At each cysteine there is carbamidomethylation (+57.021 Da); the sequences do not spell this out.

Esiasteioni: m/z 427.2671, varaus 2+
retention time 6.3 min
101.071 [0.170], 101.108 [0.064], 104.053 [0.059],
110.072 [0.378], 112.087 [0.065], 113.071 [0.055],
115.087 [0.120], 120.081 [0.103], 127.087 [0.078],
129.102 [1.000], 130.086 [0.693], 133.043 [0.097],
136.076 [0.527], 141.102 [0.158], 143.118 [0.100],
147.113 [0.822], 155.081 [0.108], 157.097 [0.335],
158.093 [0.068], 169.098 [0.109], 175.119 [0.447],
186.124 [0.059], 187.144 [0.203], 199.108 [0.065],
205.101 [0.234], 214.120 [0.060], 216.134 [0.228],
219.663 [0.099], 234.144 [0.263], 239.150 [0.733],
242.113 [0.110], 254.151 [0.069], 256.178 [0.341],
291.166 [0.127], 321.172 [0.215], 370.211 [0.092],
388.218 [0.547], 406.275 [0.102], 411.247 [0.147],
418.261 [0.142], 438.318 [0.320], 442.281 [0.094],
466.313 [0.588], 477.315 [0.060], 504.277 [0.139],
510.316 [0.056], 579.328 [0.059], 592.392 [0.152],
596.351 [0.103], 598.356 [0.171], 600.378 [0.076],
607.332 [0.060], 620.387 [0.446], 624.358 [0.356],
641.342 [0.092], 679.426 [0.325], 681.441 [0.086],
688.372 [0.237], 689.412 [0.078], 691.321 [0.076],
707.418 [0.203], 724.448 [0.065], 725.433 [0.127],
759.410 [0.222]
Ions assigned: 147.11 = y1, 234.14 = y2, 291.17 = y3, 388.22 = y4, 598.36 = y6, 256.18 = b2, 466.31 = b4, 620.39 = b6, 707.42 = b7, 129.10 = y1-H2O, 130.09 = y1-NH3, 216.13 = y2-H2O, 370.21 = y4-H2O, 239.15 = b2-NH3, 689.41 = b7-H2O, 438.32 = a4, 592.39 = a6, 679.43 = a7, 418.26 = precursor-H2O^2, 127.09 = PG-CO internal, 155.08 = PG internal, 242.11 = PGS internal, 101.11 = immonium K, 112.09 = immonium R-NH3
Best match: VRPLPGSK
P(correct): 99%
Modified residues: none; Chemical formula: C38H68N12O10; Calculated monoisotopic mass: 852.5181 Da; Bonds covered: 5 of 7; Measured neutral mass: 852.520 Da; Order taken from the database: V1-R2, P3-L4

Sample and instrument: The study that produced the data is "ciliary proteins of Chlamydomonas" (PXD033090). Sample from Chlamydomonas reinhardtii. Conditions of this sample: strain: 21gr (CC-1690, mt+); genotype: wild type; material: cilia. The enzyme used for digestion was trypsin. Fragment spectra were generated by HCD and measured on Q Exactive HF.